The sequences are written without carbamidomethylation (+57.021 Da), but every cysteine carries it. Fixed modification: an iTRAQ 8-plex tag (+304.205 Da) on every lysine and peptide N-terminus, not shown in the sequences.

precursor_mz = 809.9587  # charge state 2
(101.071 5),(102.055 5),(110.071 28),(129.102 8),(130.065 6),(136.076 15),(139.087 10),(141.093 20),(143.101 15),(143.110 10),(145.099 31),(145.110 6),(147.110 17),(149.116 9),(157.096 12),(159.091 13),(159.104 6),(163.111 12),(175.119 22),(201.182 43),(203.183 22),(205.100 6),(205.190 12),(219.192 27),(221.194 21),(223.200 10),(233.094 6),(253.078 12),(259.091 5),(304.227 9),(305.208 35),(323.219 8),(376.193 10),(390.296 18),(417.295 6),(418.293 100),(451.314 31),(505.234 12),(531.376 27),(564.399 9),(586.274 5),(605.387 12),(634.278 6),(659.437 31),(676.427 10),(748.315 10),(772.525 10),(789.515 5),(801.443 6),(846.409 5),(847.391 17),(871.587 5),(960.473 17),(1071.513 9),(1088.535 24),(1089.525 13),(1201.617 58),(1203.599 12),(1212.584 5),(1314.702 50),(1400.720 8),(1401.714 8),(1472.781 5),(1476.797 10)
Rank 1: ILQLVNEENSR (0.99)
Mods: only the fixed ones
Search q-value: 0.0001
Species: Penaeus vannamei
Stretches of unproven order: N9-S10
Ions assigned: 175.119 is y1 | 376.193 is y3 | 505.234 is y4 | 634.278 is y5 | 748.315 is y6 | 847.391 is y7 | 960.473 is y8 | 1088.535 is y9 | 1201.617 is y10 | 418.293 is b1 | 531.376 is b2 | 659.437 is b3 | 772.525 is b4 | 871.587 is b5 | 1071.513 is y9-NH3 | 390.296 is a1 | 801.443 is p-NH3^2 | 101.071 is immonium Q | 102.055 is immonium E

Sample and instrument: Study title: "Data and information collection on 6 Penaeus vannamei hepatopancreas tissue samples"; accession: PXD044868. Species sampled: Penaeus vannamei. Sample details: material: hepatopancreas; treatment: white spot syndrome virus infection; time: 12 h post infection. The proteins had been digested by trypsin. The mass spectrometer was Q Exactive HF.